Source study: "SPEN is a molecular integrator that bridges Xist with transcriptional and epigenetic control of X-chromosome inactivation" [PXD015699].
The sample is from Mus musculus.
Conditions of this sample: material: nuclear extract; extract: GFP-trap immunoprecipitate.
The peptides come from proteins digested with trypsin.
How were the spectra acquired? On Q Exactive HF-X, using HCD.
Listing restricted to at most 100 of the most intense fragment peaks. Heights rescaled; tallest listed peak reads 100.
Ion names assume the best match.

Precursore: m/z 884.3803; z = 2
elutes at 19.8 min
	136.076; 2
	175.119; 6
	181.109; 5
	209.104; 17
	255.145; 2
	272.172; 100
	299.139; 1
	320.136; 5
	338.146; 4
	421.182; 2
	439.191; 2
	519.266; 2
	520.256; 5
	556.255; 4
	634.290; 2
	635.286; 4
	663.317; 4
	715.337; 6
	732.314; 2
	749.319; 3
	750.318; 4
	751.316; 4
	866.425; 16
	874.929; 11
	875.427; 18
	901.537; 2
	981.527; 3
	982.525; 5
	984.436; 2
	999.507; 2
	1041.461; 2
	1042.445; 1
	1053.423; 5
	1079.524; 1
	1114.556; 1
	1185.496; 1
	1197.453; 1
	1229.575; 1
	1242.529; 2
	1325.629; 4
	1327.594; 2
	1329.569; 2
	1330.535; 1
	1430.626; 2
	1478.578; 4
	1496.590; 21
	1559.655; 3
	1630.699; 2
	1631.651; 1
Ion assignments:
175.119  y1
272.172  y2
715.337  y7
984.436  y10
1041.461  y11
1242.529  y14
1329.569  y15
1430.626  y16
1559.655  y17
1630.699  y18
209.104  b2
338.146  b3
439.191  b4
1053.423  b12
1496.590  b17
255.145  y2-NH3
320.136  b3-H2O
421.182  b4-H2O
1478.578  b17-H2O
181.109  a2
Possible peptides:
1) HAETSGGSGPGDSGPSDPR (high, 99%)
Error: +0.3 ppm | Intensity explained: 64% | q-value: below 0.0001 | From protein: Zinc finger CCCH domain-containing protein 4 (Zc3h4, Q6ZPZ3) | Organism: Mus musculus | Neutral mass: 1766.746 Da | Order not shown by the fragments: G6-S8, P10-D12, S13-D17